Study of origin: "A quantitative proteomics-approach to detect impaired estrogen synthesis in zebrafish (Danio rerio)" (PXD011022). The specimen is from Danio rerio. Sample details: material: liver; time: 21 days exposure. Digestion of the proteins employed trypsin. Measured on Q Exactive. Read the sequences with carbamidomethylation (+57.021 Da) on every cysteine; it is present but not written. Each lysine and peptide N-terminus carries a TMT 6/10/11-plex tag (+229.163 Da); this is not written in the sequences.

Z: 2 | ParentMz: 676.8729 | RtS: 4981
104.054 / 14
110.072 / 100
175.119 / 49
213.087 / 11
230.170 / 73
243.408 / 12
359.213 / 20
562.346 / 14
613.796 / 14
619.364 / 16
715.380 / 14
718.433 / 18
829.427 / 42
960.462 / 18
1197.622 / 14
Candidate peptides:
1) EFIVTIMDR (confidence 99%)
Modifications: only the fixed ones | Chemical formula: C58[13C]4H102N13[15N]O17S | Monoisotopic mass: 1351.7373 Da | Matched intensity: 44% | Bond coverage: 4 of 8 | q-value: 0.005 | Protein: Collagen alpha-1(VI) chain (col6a1, A0AB32U3A8) | Position in protein: 666-674 | Order not shown by the fragments: F2-I3, T5-D8
Marked peaks: 175.119 (y1), 359.213 (b1), 619.364 (b3), 718.433 (b4), 104.054 (M immonium), 230.170 (whole tag)